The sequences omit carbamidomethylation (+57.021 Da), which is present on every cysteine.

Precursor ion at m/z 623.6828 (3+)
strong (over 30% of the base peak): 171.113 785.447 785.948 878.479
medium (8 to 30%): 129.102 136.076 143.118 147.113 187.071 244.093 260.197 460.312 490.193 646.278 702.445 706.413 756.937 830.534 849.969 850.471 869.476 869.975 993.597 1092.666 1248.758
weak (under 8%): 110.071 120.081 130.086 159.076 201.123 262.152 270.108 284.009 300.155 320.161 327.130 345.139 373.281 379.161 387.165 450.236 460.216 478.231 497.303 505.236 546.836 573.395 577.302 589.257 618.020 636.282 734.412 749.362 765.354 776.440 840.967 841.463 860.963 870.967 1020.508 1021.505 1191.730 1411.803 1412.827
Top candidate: IGEGTYGVVYKARNKLT
Match confidence: 99%
Monoisotopic mass: 1868.0156 Da
Backbone bonds with an ion: 11 of 16
Source protein: Cyclin-dependent kinase 2 (CDK2, P24941)
Position in protein: 10-26
Taxon: Homo sapiens
Neutral mass: 1868.027 Da
Order not shown by the fragments: A12-T17
Ions assigned: 702.445 = y6, 830.534 = y7, 993.597 = y8, 497.303 = y8++, 1092.666 = y9, 546.836 = y9++, 1191.730 = y10, 1248.758 = y11, 1411.803 = y12, 706.413 = y12++, 756.937 = y13++, 785.447 = y14++, 849.969 = y15++, 878.479 = y16++, 171.113 = b2, 300.155 = b3, 776.440 = y14-H2O++, 840.967 = y15-H2O++, 841.463 = y15-NH3++, 869.476 = y16-H2O++, 869.975 = y16-NH3++, 1021.505 = b10-H2O, 143.118 = a2, 618.020 = precursor-NH3+++, 159.076 = int. GT, 187.071 = int. GE, 244.093 = int. GEG, 136.076 = immonium Y, 785.948 = y14++ M+1, 850.471 = y15++ M+1

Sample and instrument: The origin of the sample is Homo sapiens. Fragmentation used: HCD.